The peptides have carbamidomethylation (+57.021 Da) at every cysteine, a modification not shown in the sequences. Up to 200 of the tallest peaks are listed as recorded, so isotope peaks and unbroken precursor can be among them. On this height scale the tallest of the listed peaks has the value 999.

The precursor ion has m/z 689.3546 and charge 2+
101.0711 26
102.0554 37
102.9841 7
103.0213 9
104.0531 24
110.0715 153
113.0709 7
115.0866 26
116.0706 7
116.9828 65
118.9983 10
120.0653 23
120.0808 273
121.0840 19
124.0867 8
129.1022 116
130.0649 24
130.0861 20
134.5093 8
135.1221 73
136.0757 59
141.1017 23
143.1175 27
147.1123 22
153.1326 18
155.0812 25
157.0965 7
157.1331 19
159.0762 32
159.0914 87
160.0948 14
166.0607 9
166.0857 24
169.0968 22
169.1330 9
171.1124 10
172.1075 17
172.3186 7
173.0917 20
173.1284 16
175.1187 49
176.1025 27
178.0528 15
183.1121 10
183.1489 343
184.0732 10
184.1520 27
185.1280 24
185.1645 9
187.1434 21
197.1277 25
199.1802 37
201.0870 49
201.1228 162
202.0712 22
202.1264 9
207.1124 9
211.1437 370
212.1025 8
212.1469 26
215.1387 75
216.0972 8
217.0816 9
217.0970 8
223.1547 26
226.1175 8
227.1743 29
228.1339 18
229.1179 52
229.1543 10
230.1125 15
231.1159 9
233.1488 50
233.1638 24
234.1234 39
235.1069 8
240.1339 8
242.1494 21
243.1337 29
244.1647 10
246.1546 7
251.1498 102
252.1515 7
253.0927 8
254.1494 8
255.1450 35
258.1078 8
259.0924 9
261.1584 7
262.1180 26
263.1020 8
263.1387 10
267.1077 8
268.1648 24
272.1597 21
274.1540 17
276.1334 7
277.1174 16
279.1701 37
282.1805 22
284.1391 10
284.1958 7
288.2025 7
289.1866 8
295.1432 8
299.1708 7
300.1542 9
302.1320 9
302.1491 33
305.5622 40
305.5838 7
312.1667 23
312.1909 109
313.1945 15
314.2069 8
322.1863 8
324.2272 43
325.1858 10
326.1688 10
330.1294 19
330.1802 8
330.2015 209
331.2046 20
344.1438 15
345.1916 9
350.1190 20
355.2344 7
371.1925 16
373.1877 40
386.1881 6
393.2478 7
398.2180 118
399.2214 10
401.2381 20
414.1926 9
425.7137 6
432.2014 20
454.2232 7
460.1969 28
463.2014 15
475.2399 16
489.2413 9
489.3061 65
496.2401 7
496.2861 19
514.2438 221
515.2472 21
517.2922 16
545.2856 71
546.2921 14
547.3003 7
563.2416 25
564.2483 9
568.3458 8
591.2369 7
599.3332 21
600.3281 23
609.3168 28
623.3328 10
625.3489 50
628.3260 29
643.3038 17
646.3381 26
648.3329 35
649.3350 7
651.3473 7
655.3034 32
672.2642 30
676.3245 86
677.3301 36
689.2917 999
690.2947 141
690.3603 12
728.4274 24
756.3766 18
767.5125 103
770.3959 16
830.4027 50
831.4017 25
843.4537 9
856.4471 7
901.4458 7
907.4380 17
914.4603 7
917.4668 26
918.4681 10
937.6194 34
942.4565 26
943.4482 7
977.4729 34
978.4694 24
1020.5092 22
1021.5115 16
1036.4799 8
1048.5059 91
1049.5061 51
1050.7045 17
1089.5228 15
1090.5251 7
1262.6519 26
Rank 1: LHFFMPGFAPLT
Probability correct: 0.99
Other candidates: none
Modifications: none
Chemical formula: C69H96N14O14S
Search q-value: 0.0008
Stretches of unproven order: L1-H2, P6-G7
Labelled peaks: y1-H2O 102.0554; Imm-M 104.0531; Imm-H 110.0715; y1 120.0653; Imm-F 120.0808; Imm-F isotope 121.0840; y2-H2O 215.1387; a2 223.1547; y2 233.1488; b2 251.1498; b2 isotope 252.1515; int(GFA) 276.1334; int(APL) 282.1805; int(PGF) 302.1491; y3-H2O 312.1909; y3-H2O isotope 313.1945; y3 330.2015; y3 isotope 331.2046; int(PGFA) 373.1877; b3 398.2180; b3 isotope 399.2214; y4 401.2381; int(HFF) 432.2014; b8 2+ 489.2413; a4 517.2922; b4 545.2856; b4 isotope 546.2921; b4 2nd isotope 547.3003; int(HFFM) 563.2416; int(HFFM) isotope 564.2483; a5 648.3329; a5 isotope 649.3350; b5 676.3245; b5 isotope 677.3301; b7 830.4027; b7 isotope 831.4017; b8 977.4729; b8 isotope 978.4694; a9 1020.5092; a9 isotope 1021.5115; b9 1048.5059; b9 isotope 1049.5061

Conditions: Sample species: Mus musculus. Experimental condition: treatment: pulsed SILAC heavy lysine diet. Enzyme: trypsin. MS2 fragmentation method: HCD.